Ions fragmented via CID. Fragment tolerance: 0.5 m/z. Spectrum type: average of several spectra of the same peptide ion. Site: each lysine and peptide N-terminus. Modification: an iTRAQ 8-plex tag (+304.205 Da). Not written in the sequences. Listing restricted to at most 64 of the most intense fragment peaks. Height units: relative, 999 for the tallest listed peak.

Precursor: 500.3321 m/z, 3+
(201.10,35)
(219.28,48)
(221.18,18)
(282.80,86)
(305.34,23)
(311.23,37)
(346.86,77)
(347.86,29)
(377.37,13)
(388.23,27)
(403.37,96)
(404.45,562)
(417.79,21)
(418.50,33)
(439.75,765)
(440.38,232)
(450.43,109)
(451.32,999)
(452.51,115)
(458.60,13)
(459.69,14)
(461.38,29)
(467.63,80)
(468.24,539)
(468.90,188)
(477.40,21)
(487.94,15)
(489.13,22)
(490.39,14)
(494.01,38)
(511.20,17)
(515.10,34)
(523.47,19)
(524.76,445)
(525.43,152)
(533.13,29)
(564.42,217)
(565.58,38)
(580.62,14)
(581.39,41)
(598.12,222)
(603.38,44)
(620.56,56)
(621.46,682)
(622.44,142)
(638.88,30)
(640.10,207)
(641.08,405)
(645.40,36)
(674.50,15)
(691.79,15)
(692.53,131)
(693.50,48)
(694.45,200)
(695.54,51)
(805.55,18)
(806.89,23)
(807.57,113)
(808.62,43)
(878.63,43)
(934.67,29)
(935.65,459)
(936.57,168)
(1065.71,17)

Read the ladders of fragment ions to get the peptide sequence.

From precursor m/z 500.3321 and charge 3+, the neutral mass comes to 1497.974 Da.

y series (read from the C-terminus; start 19.018, water plus a proton):
y1 451.32: +432.30 = K(+304.21)
y2 564.42: +113.10 = L/I
y3 621.46: +57.04 = G
y4 692.53: +71.07 = A
y5 805.55: +113.02 = L/I
The gap from the last y ion to the whole peptide (MH+) is 693.43, which corresponds to a gap, not read here

The b ions, taken from the N-terminus, build up from a proton (1.007):
b2 581.39: +580.38 = a mass that would fit E + F, or E + M(+15.99), or L/I + Y, after taking off the terminal +304.21
b3 694.45: +113.06 = L/I
b4 807.57: +113.12 = L/I
b5 878.63: +71.06 = A
b6 935.65: +57.02 = G
Difference between MH+ less water and the last b ion: 545.32 = a mass that would fit K(+304.21) + L/I

Together the steps give (580.38 Da)LLAGLK, with each open stretch written as its mass. L = Leu or Ile.

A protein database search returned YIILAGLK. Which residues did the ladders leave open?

580.38 Da is [iTRAQ8plex]-YI, whose residues add up to 580.353.
Calculated mass 1497.974 Da; observed 1497.974 Da.

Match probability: 99%
Peak identities: y2++ = 282.80; y3++ = 311.23; y4++ = 346.86; y5++ = 403.37; b4++ = 404.45; b5++ = 439.75; y1+ = 451.32; y1+ iso1 = 452.51; b1+ or b6++ = 468.24; b7++ = 524.76; y2+ = 564.42; y2+ iso1 = 565.58; b2+ = 581.39; y3-H2O+ = 603.38; y3+ = 621.46; y3+ iso1 = 622.44; y4+ = 692.53; y4+ iso1 = 693.50; b3+ = 694.45; b3+ iso1 = 695.54; y5+ = 805.55; b4+ = 807.57; b4+ iso1 = 808.62; b5+ = 878.63; b6+ = 935.65; b6+ iso1 = 936.57